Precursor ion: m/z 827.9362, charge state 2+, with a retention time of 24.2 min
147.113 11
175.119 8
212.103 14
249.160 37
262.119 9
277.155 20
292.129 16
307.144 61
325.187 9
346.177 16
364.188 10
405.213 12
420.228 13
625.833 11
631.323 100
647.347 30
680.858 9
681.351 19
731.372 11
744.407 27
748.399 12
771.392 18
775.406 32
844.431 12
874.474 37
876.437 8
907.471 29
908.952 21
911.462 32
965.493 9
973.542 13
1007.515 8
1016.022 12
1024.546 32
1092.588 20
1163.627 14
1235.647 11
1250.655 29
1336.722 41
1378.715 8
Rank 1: IYQSAK(cam)YLPNIC(cam)K
Conf.: 0.90
Alternative assignments: n/a
PTMs: carbamidomethylation on K6 and carbamidomethylation on C12; Calculated monoisotopic mass: 1653.8549 Da; Precursor error: +1.8 ppm; Explained intensity: 69%; Backbone bonds with an ion: 11 of 12; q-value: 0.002; Protein match: 2S seed storage protein 3 (AT2S3, P15459); Position in protein: 132-144; Precursor neutral mass: 1653.858 Da
Ions assigned:
y5	631.323
y2	307.144
a2	249.160
b8	1024.546
b7	911.462
y10	1250.655
y7	907.471
y6	744.407
b2	277.155
y8	1092.588
y11-NH3++	681.351
y12++	771.392
YQ internal	292.129
y9	1163.627
PN internal	212.103
y3	420.228
b3	405.213
b6	748.399
b10	1235.647
y1	147.113
y10++	625.833
b6-NH3	731.372
LPN internal	325.187
y11-H2O++	680.858
b8-NH3	1007.515
y11	1378.715

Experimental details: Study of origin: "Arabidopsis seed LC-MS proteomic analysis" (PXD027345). The origin of the sample is Arabidopsis thaliana. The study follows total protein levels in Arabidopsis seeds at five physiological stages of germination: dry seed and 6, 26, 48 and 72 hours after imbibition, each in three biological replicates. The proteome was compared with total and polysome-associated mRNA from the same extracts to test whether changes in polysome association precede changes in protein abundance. The sample: strain: Columbia-0; material: germinating seeds; genotype: wild type; extract: total protein, chloroform/methanol precipitation, tryptic digest. Enzymatic digestion was performed using trypsin. Note that the data were acquired on Q Exactive HF with HCD fragmentation.